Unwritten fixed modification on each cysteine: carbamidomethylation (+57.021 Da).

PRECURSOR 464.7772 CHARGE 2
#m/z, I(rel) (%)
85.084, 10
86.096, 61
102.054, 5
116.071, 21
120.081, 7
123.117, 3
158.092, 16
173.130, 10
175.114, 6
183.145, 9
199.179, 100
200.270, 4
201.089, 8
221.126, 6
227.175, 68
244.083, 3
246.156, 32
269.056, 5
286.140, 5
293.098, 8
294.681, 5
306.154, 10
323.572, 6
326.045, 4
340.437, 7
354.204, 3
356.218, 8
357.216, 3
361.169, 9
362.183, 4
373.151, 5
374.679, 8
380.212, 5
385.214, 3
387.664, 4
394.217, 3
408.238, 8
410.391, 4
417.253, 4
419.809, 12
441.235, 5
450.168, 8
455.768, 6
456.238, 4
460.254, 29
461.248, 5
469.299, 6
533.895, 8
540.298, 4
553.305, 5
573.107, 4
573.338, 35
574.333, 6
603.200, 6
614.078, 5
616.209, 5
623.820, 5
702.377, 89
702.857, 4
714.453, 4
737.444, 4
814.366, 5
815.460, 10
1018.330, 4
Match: LIELVDAR
Estimated probability: 0.99
PTMs: none
Formula: C41H73N11O13
Mass error: +1.0 ppm
Bond coverage: 5 of 7
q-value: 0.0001
Source protein: DNA-directed RNA polymerase subunit Rpo1C (rpoA'', I3R1G3)
Fragment assignments: 86.096 [Imm-L/I] | 102.054 [Imm-E] | 158.092 [y1-17] | 199.179 [a2] | 227.175 [b2] | 246.156 [y2] | 286.140 [VDA internal] | 356.218 [b3] | 408.238 [y7^2+] | 455.768 [prec-18^2+] | 460.254 [y4] | 469.299 [b4] | 573.338 [y5] | 702.377 [y6] | 815.460 [y7]

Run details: Organism(s): Haloferax mediterranei ATCC 33500. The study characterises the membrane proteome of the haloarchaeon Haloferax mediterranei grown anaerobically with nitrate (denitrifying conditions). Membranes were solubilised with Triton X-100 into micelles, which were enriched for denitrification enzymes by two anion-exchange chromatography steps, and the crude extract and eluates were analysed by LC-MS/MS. Recorded for this sample: strain: R-4 (ATCC 33500); material: membrane fraction (detergent micelles); genotype: wild type; treatment: anaerobic with 50 mM nitrate (denitrifying); time: 6 days anaerobic incubation; medium: 20% salt water with 0.5% yeast extract; extract: Triton X-100 solubilised membrane proteins; method: reversed-phase peptide LC, positive ESI QTOF, Auto MS/MS. Proteolysis was carried out with trypsin. MS2 fragmentation method: CID.